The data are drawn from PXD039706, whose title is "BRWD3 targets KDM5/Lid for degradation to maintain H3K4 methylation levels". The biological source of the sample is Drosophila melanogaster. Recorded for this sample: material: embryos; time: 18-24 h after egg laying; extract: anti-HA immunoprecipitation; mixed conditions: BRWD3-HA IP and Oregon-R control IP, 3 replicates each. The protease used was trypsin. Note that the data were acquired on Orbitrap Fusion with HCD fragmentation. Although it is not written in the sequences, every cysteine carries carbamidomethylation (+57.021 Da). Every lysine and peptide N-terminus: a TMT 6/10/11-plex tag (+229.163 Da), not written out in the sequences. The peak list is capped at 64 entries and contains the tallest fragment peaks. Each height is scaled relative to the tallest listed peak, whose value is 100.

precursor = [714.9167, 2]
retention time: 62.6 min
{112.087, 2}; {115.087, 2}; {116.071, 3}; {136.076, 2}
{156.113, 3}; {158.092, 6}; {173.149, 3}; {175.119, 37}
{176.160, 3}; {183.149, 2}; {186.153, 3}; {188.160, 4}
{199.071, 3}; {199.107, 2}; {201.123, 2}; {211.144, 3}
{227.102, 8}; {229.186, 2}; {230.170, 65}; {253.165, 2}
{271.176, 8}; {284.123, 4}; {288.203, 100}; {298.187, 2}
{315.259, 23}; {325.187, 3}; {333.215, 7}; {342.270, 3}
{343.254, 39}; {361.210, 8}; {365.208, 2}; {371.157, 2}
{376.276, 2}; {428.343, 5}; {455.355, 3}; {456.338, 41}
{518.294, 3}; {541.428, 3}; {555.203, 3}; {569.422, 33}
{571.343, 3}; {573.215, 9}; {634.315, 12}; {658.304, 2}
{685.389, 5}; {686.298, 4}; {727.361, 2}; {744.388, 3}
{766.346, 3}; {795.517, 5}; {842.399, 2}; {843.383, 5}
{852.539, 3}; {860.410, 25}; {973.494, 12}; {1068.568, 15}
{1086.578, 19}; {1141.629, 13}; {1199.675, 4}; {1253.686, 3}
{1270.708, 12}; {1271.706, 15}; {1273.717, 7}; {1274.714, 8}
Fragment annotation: 288.203 y2; 230.170 cleaved tag; 456.338 b2; 343.254 b1; 175.119 y1; 569.422 b3; 860.410 y8; 315.259 a1; 1086.578 y10; 1068.568 y10-H2O; 1141.629 b9; 634.315 y6; 973.494 y9; 573.215 internal PEGSSD; 271.176 y2-NH3; 227.102 internal PE; 158.092 y1-NH3; 428.343 a2; 843.383 y8-NH3; 795.517 b5; 284.123 internal PEG; 541.428 a3; 852.539 b6; 211.144 internal LP; 112.087 imm. R-NH3; 842.399 y8-H2O; 199.107 internal PE-CO; 371.157 internal PEGS; 183.149 internal LP-CO
Suggested sequence: IILPEGSSDIR
Probability correct: 99%
Modified residues: only the fixed ones | Formula: C60[13C]4H110N15[15N]O20 | Calculated monoisotopic mass: 1427.8187 Da | Bonds covered: 7 of 10